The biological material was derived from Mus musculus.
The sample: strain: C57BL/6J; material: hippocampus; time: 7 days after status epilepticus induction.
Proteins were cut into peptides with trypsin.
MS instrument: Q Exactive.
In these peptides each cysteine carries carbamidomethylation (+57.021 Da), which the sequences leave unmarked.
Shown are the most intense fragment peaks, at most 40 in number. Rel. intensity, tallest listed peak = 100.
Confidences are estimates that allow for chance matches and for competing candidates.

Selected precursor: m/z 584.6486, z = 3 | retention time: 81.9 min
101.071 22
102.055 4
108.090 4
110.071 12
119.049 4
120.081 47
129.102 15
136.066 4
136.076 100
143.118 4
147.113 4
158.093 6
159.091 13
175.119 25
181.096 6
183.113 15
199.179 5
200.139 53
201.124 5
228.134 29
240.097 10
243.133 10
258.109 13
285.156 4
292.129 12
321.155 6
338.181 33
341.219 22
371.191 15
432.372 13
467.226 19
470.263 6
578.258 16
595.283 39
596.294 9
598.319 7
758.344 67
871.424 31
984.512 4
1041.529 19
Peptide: NLIEQIGLLYQEYR, 99%
Modifications: none | Molecular formula: C80H126N20O24 | Theoretical neutral mass: 1750.9254 Da | Mass error: -0.8 ppm | Share of listed intensity explained: 78% | Protein match: Ephexin-1 (Ngef, Q8CHT1) | Organism: Mus musculus | Observed mass: 1750.924 Da
Fragment matches:
ion	m/z
y1+	175.119
y2+	338.181
y3+	467.226
y4+	595.283
y5+	758.344
y6+	871.424
y7+	984.512
y8+	1041.529
b2+	228.134
b3+	341.219
b4+	470.263
b5+	598.319
y1-NH3+	158.093
y2-NH3+	321.155
y4-NH3+	578.258
a2+	200.139
int EQ-H2O	240.097
int IE	243.133
int EQ	258.109
int YQ	292.129
int IEQ	371.191
Q immonium	101.071
E immonium	102.055
Y immonium	136.076